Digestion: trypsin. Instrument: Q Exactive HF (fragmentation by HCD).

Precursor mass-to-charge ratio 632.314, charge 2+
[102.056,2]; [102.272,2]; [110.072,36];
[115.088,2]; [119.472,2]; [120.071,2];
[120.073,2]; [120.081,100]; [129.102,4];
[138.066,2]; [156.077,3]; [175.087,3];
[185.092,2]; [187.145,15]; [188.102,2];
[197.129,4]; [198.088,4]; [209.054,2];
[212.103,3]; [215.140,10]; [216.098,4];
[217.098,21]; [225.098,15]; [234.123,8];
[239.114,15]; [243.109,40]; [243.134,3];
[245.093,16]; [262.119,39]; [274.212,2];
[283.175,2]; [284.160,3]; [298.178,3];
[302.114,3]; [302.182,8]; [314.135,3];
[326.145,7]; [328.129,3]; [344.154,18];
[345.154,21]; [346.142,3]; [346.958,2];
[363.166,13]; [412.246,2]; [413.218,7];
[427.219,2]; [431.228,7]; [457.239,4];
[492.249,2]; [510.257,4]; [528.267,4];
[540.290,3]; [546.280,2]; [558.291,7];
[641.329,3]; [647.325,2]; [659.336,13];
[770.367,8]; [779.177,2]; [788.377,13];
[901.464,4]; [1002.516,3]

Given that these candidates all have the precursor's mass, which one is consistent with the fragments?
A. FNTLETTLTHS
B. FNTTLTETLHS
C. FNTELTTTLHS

A, sequence FNTLETTLTHS. b and y ions matched in the spectrum: 10 for A, 6 for B and 8 for C.

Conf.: very high
Marked peaks: 102.06 -> imm E | 110.07 -> imm H | 120.08 -> imm F | 187.15 -> internal-TL-CO | 188.10 -> internal-NT-CO | 197.13 -> internal-TL-H2O | 198.09 -> internal-NT-H2O | 215.14 -> internal-TL | 216.10 -> internal-NT | 225.10 -> y2-H2O | 234.12 -> a2 | 239.11 -> internal-TH | 243.11 -> y2 | 243.13 -> internal-LE | 245.09 -> b2-NH3 | 262.12 -> b2 | 326.15 -> y3-H2O | 344.15 -> y3 | 345.15 -> b3-H2O | 346.14 -> b3-NH3 | 363.17 -> b3 | 457.24 -> y4 | 558.29 -> y5 | 641.33 -> y6-H2O | 659.34 -> y6 | 770.37 -> y7-H2O | 788.38 -> y7 | 901.46 -> y8 | 1002.52 -> y9